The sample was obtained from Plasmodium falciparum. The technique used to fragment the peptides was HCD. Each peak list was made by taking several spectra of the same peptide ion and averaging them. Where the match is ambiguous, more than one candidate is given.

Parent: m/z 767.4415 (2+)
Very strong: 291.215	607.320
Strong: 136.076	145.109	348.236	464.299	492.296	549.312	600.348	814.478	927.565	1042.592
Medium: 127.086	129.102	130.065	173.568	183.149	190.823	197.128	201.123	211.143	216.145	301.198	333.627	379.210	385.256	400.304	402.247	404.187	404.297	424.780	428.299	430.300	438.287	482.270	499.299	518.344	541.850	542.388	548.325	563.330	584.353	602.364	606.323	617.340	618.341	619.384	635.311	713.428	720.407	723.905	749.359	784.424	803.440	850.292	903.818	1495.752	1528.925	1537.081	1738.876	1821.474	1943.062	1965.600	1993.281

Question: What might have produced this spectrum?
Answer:
1) [iTRAQ4plex]-AYIDLTLTNPIR [near certain, 99%]

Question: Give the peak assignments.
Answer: 385.256 [y3]; 499.299 [y4]; 600.348 [y5]; 713.428 [y6]; 814.478 [y7]; 927.565 [y8]; 1042.592 [y9]; 216.145 [b1]; 379.210 [b2]; 492.296 [b3]; 607.320 [b4]; 720.407 [b5]; 482.270 [y4-NH3]; 803.440 [b6-H2O]; 183.149 [internal PI-CO]; 211.143 [internal PI]; 136.076 [imm. Y]; 145.109 [cleaved tag]

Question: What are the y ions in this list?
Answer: y3, y4, y5, y6, y7, y8 and y9.

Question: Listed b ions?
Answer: b1, b2, b3, b4 and b5.